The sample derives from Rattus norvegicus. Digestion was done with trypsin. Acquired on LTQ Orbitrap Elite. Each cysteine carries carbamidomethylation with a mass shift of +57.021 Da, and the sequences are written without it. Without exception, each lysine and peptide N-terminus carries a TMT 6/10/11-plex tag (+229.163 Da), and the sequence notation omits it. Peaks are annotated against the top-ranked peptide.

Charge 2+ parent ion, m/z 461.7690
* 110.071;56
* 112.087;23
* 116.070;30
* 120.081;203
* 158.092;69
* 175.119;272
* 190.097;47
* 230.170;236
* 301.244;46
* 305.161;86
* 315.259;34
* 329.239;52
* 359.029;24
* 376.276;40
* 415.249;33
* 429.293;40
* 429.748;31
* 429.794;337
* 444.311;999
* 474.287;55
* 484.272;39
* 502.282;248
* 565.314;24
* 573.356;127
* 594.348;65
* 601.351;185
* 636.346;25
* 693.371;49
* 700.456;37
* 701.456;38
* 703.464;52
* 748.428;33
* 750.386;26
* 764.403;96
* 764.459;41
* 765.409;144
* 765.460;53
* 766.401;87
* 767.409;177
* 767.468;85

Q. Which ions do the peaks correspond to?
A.
| m/z | ion |
|---|---|
| 175.119 | y1 +R |
| 565.314 | y5 |
| 636.346 | y6 +A |
| 415.249 | b3 +GAG |
| 502.282 | b4 +S |
| 601.351 | b5 +V |
| 158.092 | y1-NH3 |
| 305.161 | y2-NH3 |
| 484.272 | b4-H2O |
| 474.287 | a4 |
| 573.356 | a5 |
| 112.087 | imm(R-NH3) |
| 120.081 | imm(F) |
| 230.170 | cleaved tag |

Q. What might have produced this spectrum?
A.
1. GAGSVFR (99%)